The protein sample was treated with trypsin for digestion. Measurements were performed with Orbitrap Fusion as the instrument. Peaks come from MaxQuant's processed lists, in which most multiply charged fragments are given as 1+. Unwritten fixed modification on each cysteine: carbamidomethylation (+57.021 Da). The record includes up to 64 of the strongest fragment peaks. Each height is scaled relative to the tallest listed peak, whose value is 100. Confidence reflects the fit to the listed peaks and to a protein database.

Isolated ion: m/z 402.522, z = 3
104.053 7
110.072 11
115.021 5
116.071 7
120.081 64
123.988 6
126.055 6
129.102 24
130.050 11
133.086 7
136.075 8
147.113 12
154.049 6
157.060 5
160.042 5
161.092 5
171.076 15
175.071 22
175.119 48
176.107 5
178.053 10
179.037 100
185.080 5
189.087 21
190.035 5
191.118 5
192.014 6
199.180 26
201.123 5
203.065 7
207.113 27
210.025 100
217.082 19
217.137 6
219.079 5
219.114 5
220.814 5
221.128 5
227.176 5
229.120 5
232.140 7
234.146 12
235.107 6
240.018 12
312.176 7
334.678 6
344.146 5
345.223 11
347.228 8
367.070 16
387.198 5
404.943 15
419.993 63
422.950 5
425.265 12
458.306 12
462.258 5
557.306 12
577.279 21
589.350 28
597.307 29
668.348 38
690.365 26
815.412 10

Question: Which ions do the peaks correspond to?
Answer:
175.119	y1
312.176	y2
425.265	y3
597.307	y5
668.348	y6
334.678	y6++
815.412	y7
203.065	b2
175.071	a2
110.072	immonium H
120.081	immonium F

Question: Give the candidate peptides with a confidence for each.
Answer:
#1 DSTSFAGDLHR (firm, 99%)

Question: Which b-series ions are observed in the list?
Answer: b2.

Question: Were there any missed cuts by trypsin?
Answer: The peptide contains none.

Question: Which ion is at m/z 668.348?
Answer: The peak at m/z 668.348 belongs to y6, i.e. the last 6 residues (AGDLHR), charge 1+.

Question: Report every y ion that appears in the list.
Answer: y1, y2, y3, y5, y6 and y7.